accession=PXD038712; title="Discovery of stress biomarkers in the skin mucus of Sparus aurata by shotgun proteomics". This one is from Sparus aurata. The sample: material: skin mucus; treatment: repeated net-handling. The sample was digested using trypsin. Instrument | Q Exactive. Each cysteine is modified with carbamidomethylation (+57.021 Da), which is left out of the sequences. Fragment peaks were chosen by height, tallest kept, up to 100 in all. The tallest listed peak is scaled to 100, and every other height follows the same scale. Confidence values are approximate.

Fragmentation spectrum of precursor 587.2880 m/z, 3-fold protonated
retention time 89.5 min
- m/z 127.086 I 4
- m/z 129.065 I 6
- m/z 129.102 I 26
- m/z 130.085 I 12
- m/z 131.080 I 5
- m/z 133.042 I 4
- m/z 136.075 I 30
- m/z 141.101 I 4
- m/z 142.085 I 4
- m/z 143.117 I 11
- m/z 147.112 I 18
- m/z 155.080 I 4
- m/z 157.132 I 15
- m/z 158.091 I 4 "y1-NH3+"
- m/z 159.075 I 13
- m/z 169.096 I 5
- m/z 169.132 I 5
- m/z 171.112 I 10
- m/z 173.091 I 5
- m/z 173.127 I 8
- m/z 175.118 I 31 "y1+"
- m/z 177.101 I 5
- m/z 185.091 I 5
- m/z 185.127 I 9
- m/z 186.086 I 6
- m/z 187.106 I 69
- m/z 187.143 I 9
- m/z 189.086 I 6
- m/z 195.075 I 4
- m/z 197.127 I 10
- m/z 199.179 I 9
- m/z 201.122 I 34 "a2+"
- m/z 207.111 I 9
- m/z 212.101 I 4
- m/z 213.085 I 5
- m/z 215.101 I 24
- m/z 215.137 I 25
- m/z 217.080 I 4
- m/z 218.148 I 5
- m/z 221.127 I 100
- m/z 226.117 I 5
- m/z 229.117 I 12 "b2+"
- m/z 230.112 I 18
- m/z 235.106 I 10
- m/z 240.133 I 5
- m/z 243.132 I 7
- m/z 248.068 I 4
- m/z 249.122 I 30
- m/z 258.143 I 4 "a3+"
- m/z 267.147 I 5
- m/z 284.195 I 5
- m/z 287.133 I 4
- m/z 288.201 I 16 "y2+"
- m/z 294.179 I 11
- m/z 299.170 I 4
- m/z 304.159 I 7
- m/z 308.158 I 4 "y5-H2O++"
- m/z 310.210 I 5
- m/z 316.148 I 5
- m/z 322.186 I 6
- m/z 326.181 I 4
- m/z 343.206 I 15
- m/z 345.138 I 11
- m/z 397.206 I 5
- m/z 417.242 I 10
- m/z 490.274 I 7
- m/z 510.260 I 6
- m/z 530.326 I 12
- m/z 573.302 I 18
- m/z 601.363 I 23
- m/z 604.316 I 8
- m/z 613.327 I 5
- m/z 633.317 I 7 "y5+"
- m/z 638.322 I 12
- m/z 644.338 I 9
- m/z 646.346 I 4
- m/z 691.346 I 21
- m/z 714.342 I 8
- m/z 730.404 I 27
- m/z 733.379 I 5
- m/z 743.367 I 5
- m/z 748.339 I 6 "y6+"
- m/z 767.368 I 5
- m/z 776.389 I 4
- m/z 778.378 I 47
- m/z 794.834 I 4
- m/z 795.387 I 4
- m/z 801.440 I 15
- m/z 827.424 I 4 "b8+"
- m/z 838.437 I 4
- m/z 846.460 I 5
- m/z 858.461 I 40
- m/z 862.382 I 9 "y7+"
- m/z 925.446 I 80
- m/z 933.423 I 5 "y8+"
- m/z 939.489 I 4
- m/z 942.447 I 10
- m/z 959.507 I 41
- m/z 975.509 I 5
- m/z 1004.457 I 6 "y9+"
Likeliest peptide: DLGQTIQAANDTEDLR
Confidence: high
Could also be: n/a
Theoretical neutral mass: 1758.8384 Da
Share of listed intensity explained: 11%
Bonds covered: 8 of 15
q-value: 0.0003
Source protein: Protein kinase C and casein kinase substrate in neurons 3 (PACSIN3, A0A671VSE8)
Organism: Sparus aurata
Measured neutral mass: 1758.842 Da
Residues the ladder does not order: D1-L2, G3-Q7, T12-D14
Probably co-isolated: DVTGAEALLER [z=2] - b2+ 215.10, y2+ 304.16, b3+ 316.15, y3+ 417.24, y4+ 530.33, y5+ 601.36, y6+ 730.40, y7+ 801.44, y8+ 858.46, y9+ 959.51